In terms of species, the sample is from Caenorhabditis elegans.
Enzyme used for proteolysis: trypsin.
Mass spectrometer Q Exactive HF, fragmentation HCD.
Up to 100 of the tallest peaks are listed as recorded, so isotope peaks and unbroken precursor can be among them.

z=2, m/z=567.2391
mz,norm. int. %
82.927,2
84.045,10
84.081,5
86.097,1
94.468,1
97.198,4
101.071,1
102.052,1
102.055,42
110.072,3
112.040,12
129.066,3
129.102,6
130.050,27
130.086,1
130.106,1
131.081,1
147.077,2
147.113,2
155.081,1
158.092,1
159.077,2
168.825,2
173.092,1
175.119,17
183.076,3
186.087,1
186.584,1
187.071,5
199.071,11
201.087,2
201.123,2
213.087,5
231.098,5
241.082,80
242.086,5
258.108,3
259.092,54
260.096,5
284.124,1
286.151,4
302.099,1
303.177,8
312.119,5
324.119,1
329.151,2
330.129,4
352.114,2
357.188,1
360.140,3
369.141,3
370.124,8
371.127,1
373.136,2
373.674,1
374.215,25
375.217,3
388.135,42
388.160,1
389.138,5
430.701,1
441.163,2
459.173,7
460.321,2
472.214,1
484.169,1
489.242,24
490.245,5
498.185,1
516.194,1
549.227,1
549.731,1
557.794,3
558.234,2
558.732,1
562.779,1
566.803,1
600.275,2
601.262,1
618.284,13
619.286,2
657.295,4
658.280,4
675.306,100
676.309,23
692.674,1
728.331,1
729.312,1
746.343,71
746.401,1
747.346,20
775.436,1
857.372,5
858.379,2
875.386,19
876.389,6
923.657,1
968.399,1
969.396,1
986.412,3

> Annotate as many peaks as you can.
175.12 y1, 303.18 y2, 374.22 y3, 489.24 y4, 618.28 y5, 675.31 y6, 746.34 y7, 373.67 y7(2+), 875.39 y8, 130.05 b1, 259.09 b2, 388.14 b3, 459.17 b4, 516.19 b5, 158.09 y1-17, 286.15 y2-17, 357.19 y3-17, 472.21 y4-17, 600.28 y5-18, 601.26 y5-17, 657.30 y6-18, 658.28 y6-17, 329.15 y6-18(2+), 728.33 y7-18, 729.31 y7-17, 857.37 y8-18, 986.41 y9-18, 241.08 b2-18, 370.12 b3-18, 441.16 b4-18, 498.19 b5-18, 102.06 a1, 231.10 a2, 360.14 a3, 558.23 precursor-18(2+), 129.07 int AG, 159.08 int GE-28, 173.09 int EA-28, 183.08 int EA-18, 187.07 int GE, 201.09 int EA, 258.11 int EAG, 302.10 int GED, 312.12 int EEA-18, 330.13 int EEA, 373.14 int AGED, 84.05 imm E-18, 101.07 imm Q, 242.09 b2-18 isotope, 260.10 b2 isotope, 371.13 b3-18 isotope, 375.22 y3 isotope, 389.14 b3 isotope, 490.25 y4 isotope, 558.73 precursor-18(2+) isotope, 619.29 y5 isotope, 676.31 y6 isotope, 747.35 y7 isotope, 858.38 y8-18 isotope, 876.39 y8 isotope

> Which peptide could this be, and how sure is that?
[+42.0106]-SEEAGEDAQR
Probability correct: 99%

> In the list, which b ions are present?
b1, b2, b3, b4 and b5.